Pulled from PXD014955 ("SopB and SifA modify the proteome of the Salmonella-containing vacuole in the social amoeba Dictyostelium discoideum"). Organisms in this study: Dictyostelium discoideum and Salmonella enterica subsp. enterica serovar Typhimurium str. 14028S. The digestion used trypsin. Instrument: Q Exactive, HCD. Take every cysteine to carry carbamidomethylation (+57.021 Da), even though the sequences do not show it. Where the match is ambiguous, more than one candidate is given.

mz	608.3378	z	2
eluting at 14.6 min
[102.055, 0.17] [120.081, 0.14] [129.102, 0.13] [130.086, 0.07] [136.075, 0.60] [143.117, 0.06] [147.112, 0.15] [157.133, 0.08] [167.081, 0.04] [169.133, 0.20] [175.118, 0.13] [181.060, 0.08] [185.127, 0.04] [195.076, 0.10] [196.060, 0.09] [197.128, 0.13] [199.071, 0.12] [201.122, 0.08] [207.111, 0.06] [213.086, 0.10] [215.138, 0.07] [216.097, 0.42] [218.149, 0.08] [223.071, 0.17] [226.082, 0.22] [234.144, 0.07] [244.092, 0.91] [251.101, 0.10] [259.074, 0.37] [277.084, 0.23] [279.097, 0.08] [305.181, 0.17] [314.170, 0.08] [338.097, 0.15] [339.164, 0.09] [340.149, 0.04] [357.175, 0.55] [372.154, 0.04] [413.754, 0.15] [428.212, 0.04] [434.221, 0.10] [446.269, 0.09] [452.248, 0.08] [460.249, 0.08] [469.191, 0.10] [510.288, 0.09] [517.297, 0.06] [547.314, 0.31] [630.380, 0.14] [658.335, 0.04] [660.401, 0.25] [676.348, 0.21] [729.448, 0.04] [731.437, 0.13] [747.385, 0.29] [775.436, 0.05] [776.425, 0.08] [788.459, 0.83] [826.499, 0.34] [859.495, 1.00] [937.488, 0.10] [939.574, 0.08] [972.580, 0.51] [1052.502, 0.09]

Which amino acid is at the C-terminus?
Arginine, written R.

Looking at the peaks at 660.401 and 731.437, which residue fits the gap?
They sit 71.036 apart, and that matches alanine (A) (residue mass 71.037).

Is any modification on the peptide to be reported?
No modification to report.

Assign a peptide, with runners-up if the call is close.
NELAGALTGLTR
Est. probability: 99%

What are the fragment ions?
* 859.495 = y(9)
* 244.092 = b(2)
* 788.459 = y(8)
* 357.175 = b(3)
* 972.580 = y(10)
* 216.097 = a(2)
* 547.314 = y(5)
* 660.401 = y(6)
* 226.082 = b(2)-H2O
* 102.055 = imm. E
* 731.437 = y(7)
* 197.128 = LT-H2O internal
* 175.118 = y(1)
* 339.164 = b(3)-H2O
* 446.269 = y(4)
* 314.170 = ELA internal
* 157.133 = LA-CO internal
* 215.138 = LT internal
* 185.127 = LA internal
* 428.212 = b(4)
* 340.149 = b(3)-NH3

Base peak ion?
m/z 859.495 represents y(9), namely the last 9 residues (AGALTGLTR), charge 1+.

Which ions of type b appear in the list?
b2, b3 and b4.

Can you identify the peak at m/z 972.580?
The annotation at m/z 972.580 is y(10), which stands for the last 10 residues (LAGALTGLTR), charge 1+.

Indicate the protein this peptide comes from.
Probable threonine--tRNA ligase 1, cytoplasmic (thrS1, Q54J66, Dictyostelium discoideum), residues 437 to 448.